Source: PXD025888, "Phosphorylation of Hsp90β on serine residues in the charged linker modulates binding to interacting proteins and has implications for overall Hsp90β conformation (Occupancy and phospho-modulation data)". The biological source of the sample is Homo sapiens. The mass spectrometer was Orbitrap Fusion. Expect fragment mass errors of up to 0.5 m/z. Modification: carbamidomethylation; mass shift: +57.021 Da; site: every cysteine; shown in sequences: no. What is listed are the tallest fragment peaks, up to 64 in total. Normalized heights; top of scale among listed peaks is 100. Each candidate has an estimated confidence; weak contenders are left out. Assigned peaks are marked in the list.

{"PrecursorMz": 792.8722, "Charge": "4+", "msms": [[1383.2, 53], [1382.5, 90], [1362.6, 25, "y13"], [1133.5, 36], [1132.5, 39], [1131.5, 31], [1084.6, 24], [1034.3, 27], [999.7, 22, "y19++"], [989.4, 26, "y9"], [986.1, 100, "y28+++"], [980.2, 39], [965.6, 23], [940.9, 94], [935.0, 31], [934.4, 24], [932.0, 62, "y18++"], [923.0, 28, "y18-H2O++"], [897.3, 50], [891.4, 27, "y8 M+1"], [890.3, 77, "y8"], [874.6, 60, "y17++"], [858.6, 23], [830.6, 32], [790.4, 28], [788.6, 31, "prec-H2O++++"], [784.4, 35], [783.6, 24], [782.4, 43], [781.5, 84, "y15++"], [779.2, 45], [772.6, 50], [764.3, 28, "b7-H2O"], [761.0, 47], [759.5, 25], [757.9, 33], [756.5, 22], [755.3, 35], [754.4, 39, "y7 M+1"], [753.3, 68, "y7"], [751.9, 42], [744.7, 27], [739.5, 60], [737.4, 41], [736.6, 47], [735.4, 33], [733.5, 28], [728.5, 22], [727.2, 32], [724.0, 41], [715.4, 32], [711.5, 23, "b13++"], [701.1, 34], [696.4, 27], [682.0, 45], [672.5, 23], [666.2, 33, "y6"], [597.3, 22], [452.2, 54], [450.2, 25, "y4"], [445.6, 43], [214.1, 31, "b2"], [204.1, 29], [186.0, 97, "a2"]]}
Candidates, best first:
#1 NVK[+8.0142]EDSTADDSK[+8.0142]DSVAQGTTNVHSSEHAGR[+10.0083], probability 0.99
Mods: a heavy SILAC label on K3, a heavy SILAC label on K12 and a heavy SILAC label on R30; Chemical formula: C106[13C]18H200N34[15N]8O54; Monoisotopic mass: 3167.4562 Da; Bonds covered: 11 of 29; Protein match: Proliferation marker protein Ki-67 (MKI67, P46013); Location: 161-190; Taxon: Homo sapiens; Residues whose order the peaks leave open: N1-V2, K3-S11, S14-V15, A16-Q17, G18-N21, S25-E26, H27-R30